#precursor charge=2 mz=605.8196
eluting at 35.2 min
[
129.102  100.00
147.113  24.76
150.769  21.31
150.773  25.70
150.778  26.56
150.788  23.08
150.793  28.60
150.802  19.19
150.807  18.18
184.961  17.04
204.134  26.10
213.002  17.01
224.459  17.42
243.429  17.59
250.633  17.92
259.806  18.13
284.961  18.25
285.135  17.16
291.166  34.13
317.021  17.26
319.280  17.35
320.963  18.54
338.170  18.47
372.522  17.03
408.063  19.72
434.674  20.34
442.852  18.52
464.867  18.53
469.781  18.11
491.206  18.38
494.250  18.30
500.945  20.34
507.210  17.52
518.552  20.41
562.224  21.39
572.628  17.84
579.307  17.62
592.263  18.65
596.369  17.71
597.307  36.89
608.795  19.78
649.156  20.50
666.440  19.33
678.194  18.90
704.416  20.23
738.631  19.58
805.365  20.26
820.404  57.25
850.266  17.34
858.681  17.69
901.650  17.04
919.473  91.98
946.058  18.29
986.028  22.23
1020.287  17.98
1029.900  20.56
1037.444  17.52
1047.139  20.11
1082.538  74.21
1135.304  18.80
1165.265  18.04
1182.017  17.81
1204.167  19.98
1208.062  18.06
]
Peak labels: 147.113 (y1+), 204.134 (y2+), 291.166 (y3+), 820.404 (y8+), 919.473 (y9+), 1082.538 (y10+), 129.102 (y1-H2O+), 597.307 (p-NH3++), 507.210 (int(YVED))
Proposed peptide: KYVEDTLASGK (0.99)
Monoisotopic mass: 1209.6241 Da | Intensity explained: 30% | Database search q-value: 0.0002 | Protein's organism: Chlamydomonas reinhardtii | Precursor neutral mass: 1209.625 Da | Order taken from the database: E4-A8

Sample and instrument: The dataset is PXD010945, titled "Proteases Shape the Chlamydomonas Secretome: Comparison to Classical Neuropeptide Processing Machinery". The sample was obtained from Chlamydomonas reinhardtii. Digestion enzyme: trypsin. The measurements were made on Orbitrap Fusion.